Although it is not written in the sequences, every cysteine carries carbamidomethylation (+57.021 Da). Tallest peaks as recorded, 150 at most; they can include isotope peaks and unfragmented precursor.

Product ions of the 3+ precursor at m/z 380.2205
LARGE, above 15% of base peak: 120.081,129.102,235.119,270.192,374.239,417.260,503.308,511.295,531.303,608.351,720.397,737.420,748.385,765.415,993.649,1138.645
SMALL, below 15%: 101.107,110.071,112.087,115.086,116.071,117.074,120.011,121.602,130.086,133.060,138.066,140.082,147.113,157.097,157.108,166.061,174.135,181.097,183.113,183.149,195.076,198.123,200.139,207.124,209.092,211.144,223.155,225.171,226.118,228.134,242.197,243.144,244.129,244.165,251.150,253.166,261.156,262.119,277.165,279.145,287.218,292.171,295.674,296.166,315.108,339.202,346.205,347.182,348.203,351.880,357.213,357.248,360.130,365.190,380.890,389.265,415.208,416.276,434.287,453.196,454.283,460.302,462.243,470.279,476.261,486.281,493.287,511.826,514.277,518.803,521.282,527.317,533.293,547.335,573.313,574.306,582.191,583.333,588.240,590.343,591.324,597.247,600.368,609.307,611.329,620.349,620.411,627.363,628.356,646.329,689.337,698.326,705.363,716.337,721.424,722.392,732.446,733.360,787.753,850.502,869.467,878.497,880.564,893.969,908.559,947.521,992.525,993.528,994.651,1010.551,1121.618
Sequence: RIFNPHLNK
Confidence: secure, 99%
Modified residues: none
Chemical formula: C52H83N17O12
Calculated monoisotopic mass: 1137.6407 Da
Precursor error: -0.9 ppm
Share of listed intensity explained: 68%
Backbone bonds with an ion: 7 of 8
Protein match: Transcription cofactor vestigial-like protein 4 (VGLL4, Q14135)
Residues: 79-87
Organism: Homo sapiens
Measured neutral mass: 1137.640 Da
Order not shown by the fragments: R1-I2
Fragment ions: imm(K) (101.107) | imm(H) (110.071) | imm(R-NH3) (112.087) | imm(F) (120.081) | y1-H2O (129.102) | y1-NH3 (130.086) | y1 (147.113) | int. LN-CO (200.139) | int. PH-CO (207.124) | int. HL-CO (223.155) | int. LN (228.134) | int. PH (235.119) | a2 (242.197) | y2-H2O (243.144) | y2-NH3 (244.129) | int. HL (251.150) | b2-NH3 (253.166) | y2 (261.156) | int. FN (262.119) | b2 (270.192) | y5-NH3++ (296.166) | int. PHL (348.203) | y3-NH3 (357.213) | int. HLN (365.190) | y3 (374.239) | a3 (389.265) | b3 (417.260) | int. NPHL (462.243) | y4-H2O (493.287) | a4 (503.308) | y4 (511.295) | b4-NH3 (514.277) | b4 (531.303) | y5-NH3 (591.324) | y5 (608.351) | b5-NH3 (611.329) | b5 (628.356) | y6-NH3 (705.363) | y6 (722.392) | a6 (737.420) | b6-NH3 (748.385) | b6 (765.415) | a7 (850.502) | y7 (869.467) | b7 (878.497) | precursor (1138.645)

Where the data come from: This one is from Homo sapiens. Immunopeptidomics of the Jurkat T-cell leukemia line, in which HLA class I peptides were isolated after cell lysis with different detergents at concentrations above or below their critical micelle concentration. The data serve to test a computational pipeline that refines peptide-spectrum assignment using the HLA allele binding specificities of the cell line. Protease treatment was omitted before the peptides were measured. The mass spectrometer was Orbitrap Fusion Lumos.